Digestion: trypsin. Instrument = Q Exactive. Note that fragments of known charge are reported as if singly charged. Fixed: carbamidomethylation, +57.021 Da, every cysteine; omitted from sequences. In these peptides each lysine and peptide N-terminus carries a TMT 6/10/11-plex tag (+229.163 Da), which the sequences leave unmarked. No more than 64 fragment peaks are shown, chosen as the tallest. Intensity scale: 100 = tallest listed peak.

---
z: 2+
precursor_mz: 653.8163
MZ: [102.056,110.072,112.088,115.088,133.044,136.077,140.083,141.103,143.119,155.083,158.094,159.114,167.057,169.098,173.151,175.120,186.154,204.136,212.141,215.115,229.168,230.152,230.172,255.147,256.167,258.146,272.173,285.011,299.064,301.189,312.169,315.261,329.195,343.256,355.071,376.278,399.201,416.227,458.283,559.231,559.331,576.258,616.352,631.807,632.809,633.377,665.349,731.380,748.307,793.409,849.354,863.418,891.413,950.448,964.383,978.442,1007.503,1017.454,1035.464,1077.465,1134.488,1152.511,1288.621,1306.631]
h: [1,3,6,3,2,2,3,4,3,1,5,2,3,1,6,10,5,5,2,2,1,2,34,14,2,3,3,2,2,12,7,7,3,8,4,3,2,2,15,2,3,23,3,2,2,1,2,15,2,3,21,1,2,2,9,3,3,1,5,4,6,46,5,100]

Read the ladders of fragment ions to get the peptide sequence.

Taking the precursor at m/z 653.8163 with its charge of 2+, we get a neutral mass of 1305.618 Da.

y ions read from the C-terminal end; the starting point is water plus a proton (19.018):
y1 175.120: +156.102 = R
y2 272.173: +97.053 = P
y3 329.195: +57.022 = G
y4 416.227: +87.032 = S
y5 576.258: +160.031 = C(+57.02)
y7 748.307: +172.049 = possibly D + G (order not shown)
y8 849.354: +101.047 = T
y9 964.383: +115.029 = D
Intact peptide (MH+) less the final y ion: 342.24 = L/I with the terminal +229.16

b-ion ladder, read starting at the N-terminus, from a single proton (1.007):
b1 343.256: +342.249 = L/I with the terminal +229.16
b2 458.283: +115.027 = D
b3 559.331: +101.048 = T
b4 616.352: +57.021 = G
b5 731.380: +115.028 = D
b6 891.413: +160.033 = C(+57.02)
b7 978.442: +87.029 = S
b8 1035.464: +57.022 = G
Interval from the last b ion to the full peptide (MH+ less H2O): 253.15 = possibly P + R (order not shown)

Peptide match IDTGDCSGPR; calc. mass 1305.619 Da. Note that the steps do not separate L from I.

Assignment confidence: very high
Fragment ions:
* 112.088 = imm R-NH3
* 133.044 = imm C(cam)
* 158.094 = y1-NH3
* 175.120 = y1
* 230.172 = whole tag
* 255.147 = y2-NH3
* 272.173 = y2
* 312.169 = y3-NH3
* 315.261 = a1
* 329.195 = y3
* 343.256 = b1
* 399.201 = y4-NH3
* 416.227 = y4
* 458.283 = b2
* 559.231 = y5-NH3
* 559.331 = b3
* 576.258 = y5
* 616.352 = b4
* 731.380 = b5
* 748.307 = y7
* 849.354 = y8
* 863.418 = a6
* 891.413 = b6
* 950.448 = a7
* 964.383 = y9
* 978.442 = b7
* 1017.454 = b8-H2O
* 1035.464 = b8
* 1306.631 = precursor